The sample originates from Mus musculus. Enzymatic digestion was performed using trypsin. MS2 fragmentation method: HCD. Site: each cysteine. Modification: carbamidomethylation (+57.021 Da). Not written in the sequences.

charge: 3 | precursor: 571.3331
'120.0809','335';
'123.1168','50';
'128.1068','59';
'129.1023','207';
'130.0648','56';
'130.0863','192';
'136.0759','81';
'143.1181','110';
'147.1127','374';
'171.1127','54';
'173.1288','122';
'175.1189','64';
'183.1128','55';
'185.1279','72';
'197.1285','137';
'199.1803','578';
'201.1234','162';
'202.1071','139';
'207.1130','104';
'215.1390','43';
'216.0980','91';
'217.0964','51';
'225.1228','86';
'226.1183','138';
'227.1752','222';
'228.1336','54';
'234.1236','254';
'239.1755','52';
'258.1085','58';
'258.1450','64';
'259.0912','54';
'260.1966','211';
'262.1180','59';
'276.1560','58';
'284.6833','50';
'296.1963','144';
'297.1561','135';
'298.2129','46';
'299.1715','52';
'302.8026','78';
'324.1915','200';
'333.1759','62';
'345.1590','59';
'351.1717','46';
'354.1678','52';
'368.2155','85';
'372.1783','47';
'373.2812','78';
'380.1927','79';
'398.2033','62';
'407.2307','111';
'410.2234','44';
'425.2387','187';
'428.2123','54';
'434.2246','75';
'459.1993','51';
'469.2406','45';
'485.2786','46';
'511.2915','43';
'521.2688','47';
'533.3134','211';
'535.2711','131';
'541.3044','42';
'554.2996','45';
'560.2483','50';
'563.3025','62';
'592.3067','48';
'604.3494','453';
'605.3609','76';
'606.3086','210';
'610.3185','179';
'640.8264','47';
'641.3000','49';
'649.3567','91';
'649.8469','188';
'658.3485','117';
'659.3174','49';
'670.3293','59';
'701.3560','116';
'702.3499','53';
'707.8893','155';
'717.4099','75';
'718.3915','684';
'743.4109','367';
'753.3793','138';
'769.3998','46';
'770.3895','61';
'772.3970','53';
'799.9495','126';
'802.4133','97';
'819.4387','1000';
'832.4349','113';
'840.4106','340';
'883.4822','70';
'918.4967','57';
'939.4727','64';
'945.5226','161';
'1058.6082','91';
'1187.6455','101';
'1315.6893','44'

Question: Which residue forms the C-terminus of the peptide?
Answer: K = lysine.

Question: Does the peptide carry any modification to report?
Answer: No, there is none to report.

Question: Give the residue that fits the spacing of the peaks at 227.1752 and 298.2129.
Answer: The spacing comes out at 71.0377. That corresponds to alanine (A), residue mass 71.0371.

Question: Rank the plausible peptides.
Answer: {"LLAVQELLDKEALEK": "99%"}

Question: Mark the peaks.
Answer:
m/z 147.11: y1
m/z 276.16: y2
m/z 717.41: y6
m/z 832.43: y7
m/z 945.52: y8
m/z 1058.61: y9
m/z 1187.65: y10
m/z 1315.69: y11
m/z 658.35: y11^2
m/z 707.89: y12^2
m/z 743.41: y13^2
m/z 799.95: y14^2
m/z 227.18: b2
m/z 298.21: b3
m/z 129.10: y1-18
m/z 130.09: y1-17
m/z 258.15: y2-18
m/z 649.36: y11-18^2
m/z 649.85: y11-17^2
m/z 199.18: a2
m/z 299.17: int AVQ
m/z 428.21: int AVQE
Probable second peptide in the scan: NFPQATLVSFATTGEK [z=3] - b2 262.12, y3 333.18, y4 434.22, y5 535.27, y6 606.31, y7 753.38, b7 772.40, y8 840.41, y9 939.47